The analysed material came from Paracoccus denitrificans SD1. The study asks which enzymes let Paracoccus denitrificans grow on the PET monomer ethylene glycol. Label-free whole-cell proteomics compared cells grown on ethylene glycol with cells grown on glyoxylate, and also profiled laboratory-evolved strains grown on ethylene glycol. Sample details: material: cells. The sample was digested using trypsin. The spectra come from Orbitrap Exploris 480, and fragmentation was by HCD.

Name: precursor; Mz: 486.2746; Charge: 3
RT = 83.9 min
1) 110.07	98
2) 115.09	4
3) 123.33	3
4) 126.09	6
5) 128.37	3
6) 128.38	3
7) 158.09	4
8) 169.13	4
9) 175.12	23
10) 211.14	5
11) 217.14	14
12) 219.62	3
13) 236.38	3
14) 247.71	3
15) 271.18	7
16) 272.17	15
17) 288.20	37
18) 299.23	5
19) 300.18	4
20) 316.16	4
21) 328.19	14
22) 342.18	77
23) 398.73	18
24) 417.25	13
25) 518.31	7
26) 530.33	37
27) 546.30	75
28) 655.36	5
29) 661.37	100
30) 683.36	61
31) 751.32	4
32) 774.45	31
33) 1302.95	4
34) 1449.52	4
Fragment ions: 175.12 -> y1 +R | 288.20 -> y2 +L | 417.25 -> y3 +E | 530.33 -> y4 +L | 661.37 -> y5 +M | 774.45 -> y6 +I | 546.30 -> b4 | 683.36 -> b5 +H | 342.18 -> b5(2+) | 398.73 -> b6(2+) +I | 158.09 -> y1-17 | 271.18 -> y2-17 | 518.31 -> a4 | 655.36 -> a5 | 110.07 -> immonium H
Candidate: RFLEHIMLELR
Estimated probability: 99%
Elemental formula: C66H109N19O16S
Calculated mass: 1455.8020 Da
Intensity explained: 85%
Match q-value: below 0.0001
Organism: Paracoccus denitrificans
Observed mass: 1455.802 Da